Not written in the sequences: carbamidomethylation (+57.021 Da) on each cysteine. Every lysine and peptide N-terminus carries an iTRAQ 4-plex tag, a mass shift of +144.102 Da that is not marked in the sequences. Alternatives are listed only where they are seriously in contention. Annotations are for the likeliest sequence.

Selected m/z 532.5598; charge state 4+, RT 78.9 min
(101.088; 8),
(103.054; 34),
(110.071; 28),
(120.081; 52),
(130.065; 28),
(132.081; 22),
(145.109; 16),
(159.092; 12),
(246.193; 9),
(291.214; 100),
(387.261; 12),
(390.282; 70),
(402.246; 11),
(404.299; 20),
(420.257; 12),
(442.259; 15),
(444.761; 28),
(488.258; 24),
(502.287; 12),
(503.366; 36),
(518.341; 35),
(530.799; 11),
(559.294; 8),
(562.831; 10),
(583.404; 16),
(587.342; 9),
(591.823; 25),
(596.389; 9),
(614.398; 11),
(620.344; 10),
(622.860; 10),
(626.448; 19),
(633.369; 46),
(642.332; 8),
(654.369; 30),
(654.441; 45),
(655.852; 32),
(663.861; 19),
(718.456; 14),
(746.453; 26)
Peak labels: y(1) = 291.214 | y(2) = 390.282 | y(3) = 503.366 | y(5) = 718.456 | b(8)^2 = 591.823 | b(9)^2 = 655.852 | y(4)-NH3 = 614.398 | b(6)-H2O^2 = 444.761 | imm(F) = 120.081 | cleaved tag = 145.109
Possible peptides:
#1 KFPSGTFEQVSQLVK (90%)
Molecular formula: C90[13C]9H159N22[15N]3O26; Share of listed intensity explained: 41%; Protein match: Vitamin D-binding protein (GC, P02774); Position in protein: 51-65; Organism: Homo sapiens; Precursor neutral mass: 2126.210 Da

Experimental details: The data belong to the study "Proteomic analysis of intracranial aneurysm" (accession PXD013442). Source organism: Homo sapiens. Sample details: material: brain vessel tissue; groups in itraq mix: control and three intracranial aneurysm subgroups (pooled). Enzyme: trypsin. How were the spectra acquired? On LTQ Orbitrap, using HCD.